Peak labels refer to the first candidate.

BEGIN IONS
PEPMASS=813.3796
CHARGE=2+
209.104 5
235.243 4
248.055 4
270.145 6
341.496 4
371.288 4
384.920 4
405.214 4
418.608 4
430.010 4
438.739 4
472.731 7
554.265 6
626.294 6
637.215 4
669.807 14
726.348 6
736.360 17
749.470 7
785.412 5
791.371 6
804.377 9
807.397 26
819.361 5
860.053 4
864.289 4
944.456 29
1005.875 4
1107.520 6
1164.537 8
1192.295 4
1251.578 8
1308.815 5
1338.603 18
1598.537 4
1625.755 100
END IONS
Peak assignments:
m/z 1625.755: precursor
m/z 944.456: y9
m/z 807.397: y8
m/z 1338.603: y13
m/z 736.360: y7
m/z 669.807: y13^2
m/z 804.377: precursor-H2O^2
m/z 1164.537: y11
m/z 1251.578: y12
m/z 472.731: y9^2
m/z 1107.520: y10
m/z 554.265: y10^2
m/z 726.348: y14^2
m/z 626.294: y12^2
m/z 270.145: b3-H2O
m/z 791.371: a8
m/z 209.104: internal HA
m/z 819.361: b8
Putative IDs: {"SSISSGYHASSSQATR": "firm"}
Modifications: none
Chemical formula: C65H104N22O27
Monoisotopic mass: 1624.7441 Da
Precursor error: +0.3 ppm
Cleavages seen: 8 of 15
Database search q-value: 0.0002
Species: Saccharomyces cerevisiae
Measured neutral mass: 1624.745 Da
Residues the ladder does not order: S10-R16

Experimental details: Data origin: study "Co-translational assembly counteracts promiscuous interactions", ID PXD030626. organism=Saccharomyces cerevisiae. Sample details: material: affinity pull-down eluate. The peptides come from proteins digested with trypsin. Spectrometer: Orbitrap Fusion Lumos. Where isotope peaks gave a fragment's charge, it was converted to its singly charged m/z.